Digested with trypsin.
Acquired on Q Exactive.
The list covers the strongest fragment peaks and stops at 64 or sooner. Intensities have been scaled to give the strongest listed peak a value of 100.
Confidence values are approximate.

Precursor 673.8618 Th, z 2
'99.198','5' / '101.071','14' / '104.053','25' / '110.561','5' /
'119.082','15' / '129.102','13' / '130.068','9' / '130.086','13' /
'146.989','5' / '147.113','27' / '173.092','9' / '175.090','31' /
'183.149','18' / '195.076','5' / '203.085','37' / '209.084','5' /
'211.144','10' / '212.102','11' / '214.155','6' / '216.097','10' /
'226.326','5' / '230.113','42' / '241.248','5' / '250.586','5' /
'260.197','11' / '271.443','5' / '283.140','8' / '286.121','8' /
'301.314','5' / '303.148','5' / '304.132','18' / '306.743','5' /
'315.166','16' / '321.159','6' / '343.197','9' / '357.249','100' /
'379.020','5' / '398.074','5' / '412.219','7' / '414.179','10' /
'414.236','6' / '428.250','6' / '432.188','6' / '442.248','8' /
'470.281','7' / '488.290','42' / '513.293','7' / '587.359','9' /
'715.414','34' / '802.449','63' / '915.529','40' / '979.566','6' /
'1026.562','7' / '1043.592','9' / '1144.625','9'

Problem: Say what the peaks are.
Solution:
101.07	imm(Q)
104.05	imm(M)
129.10	y1-H2O
130.09	y1-NH3
147.11	y1
173.09	internal AT
175.09	a2
183.15	internal PI-CO
203.09	b2
211.14	internal PI
212.10	internal TQ-H2O
216.10	internal SGA
230.11	internal TQ
260.20	y2
286.12	b3-H2O
304.13	b3
315.17	internal SGAV
343.20	internal TQL
357.25	y3
414.18	b4-H2O
414.24	internal ATQL
432.19	b4
470.28	y4-H2O
488.29	y4
513.29	y10-H2O^2
587.36	y5
715.41	y7
802.45	y8
915.53	y9
1026.56	y10-NH3
1043.59	y10

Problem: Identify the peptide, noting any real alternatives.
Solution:
1) MATQLSGAVMPIK: firm, 99%

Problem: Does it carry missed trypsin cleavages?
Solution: No.